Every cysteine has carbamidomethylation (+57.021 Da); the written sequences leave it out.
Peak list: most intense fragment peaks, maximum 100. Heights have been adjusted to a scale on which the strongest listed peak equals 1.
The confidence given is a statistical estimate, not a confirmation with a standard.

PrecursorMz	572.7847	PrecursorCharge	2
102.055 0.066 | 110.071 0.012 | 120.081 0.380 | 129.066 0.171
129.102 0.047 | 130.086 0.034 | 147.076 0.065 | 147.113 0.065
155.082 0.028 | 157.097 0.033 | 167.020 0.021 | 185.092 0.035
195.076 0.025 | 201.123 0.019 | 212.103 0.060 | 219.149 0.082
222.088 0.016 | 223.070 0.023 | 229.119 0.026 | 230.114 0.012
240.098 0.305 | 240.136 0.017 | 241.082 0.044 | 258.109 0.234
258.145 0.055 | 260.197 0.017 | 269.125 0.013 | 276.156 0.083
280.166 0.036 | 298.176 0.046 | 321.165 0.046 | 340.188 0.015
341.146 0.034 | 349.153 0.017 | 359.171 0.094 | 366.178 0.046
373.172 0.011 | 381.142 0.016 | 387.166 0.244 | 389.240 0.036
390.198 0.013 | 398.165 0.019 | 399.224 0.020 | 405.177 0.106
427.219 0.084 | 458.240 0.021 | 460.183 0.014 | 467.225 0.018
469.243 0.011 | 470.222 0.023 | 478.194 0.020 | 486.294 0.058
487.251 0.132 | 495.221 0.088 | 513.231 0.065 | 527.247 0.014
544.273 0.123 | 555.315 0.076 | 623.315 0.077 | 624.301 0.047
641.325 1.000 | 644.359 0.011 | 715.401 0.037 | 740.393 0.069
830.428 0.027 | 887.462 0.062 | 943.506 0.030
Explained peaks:
y1: 147.113
y2: 276.156
y3: 390.198
y4: 487.251
y5: 544.273
y6: 641.325
y6 2+: 321.165
y7: 740.393
y8: 887.462
b2: 258.109
b3: 405.177
y1-H2O: 129.102
y1-NH3: 130.086
y2-H2O: 258.145
y3-NH3: 373.172
y4-H2O: 469.243
y4-NH3: 470.222
y5-NH3: 527.247
y6-H2O: 623.315
y6-NH3: 624.301
b2-H2O: 240.098
b2-NH3: 241.082
b3-H2O: 387.166
a1: 102.055
a2: 230.114
PG internal: 155.082
PN internal: 212.103
GPN internal: 269.125
PNE internal: 341.146
PGPN internal: 366.178
GPNE internal: 398.165
PGPNE internal: 495.221
imm F: 120.081
Candidate: EQFVPGPNEK
Conf.: almost certain
Mods: none
Elemental formula: C51H77N13O17
Error: -1.0 ppm
Share of listed intensity explained: 73%
Backbone bonds with an ion: 8 of 9
Protein: Protein O-GlcNAcase (OGA, O60502)
Organism: Homo sapiens
Residues whose order the peaks leave open: E1-Q2

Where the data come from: Derived from Homo sapiens. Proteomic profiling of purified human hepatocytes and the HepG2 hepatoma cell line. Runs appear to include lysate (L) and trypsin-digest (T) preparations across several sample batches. The sample: method: Q Exactive, LC-MS/MS. Digested with trypsin. Fragmentation by HCD.